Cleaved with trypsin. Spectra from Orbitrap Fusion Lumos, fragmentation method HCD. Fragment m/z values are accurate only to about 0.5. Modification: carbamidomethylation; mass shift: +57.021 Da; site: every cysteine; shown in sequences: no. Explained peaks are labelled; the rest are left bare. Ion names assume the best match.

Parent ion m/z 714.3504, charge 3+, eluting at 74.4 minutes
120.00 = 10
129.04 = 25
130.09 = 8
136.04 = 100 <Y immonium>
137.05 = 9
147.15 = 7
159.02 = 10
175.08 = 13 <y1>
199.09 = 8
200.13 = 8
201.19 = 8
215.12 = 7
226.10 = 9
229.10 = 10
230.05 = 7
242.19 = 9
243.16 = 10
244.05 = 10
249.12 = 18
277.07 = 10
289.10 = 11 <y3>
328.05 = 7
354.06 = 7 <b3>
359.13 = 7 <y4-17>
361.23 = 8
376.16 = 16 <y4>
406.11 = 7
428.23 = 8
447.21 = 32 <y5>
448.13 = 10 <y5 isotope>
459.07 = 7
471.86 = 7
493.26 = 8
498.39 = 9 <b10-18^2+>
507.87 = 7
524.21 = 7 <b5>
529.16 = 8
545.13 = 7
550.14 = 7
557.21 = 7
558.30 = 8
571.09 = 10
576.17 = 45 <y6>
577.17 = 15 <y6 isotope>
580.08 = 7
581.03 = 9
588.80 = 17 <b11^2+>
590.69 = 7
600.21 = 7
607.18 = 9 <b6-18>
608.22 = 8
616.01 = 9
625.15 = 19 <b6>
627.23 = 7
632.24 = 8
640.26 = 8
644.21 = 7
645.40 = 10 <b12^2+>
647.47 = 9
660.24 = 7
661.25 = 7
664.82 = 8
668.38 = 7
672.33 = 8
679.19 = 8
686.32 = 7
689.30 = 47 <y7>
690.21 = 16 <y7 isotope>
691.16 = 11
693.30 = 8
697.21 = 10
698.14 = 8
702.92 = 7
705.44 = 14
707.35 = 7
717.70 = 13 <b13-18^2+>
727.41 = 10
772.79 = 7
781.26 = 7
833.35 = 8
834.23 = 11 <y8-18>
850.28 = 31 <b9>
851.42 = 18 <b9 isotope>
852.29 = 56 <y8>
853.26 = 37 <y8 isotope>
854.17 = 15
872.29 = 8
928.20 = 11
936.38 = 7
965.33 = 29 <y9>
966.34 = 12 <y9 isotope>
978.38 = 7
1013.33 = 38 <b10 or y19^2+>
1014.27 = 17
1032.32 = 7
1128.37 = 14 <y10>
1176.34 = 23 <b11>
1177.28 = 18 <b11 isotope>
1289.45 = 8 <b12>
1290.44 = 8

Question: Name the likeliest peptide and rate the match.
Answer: {"DHTLGTPAGYYLYLEASGGR": 0.99}

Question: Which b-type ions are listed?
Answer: b3, b5, b6, b9, b11 and b12.

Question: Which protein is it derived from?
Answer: MAM and LDL-receptor class A domain-containing protein 1-like (A0A913XHN7), residues 4000 to 4019.

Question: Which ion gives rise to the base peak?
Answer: That's Y immonium at m/z 136.04, in other words the immonium ion of tyrosine.

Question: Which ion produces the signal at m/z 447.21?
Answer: The signal at m/z 447.21 is annotated y5: the last 5 residues (ASGGR), charge 1+.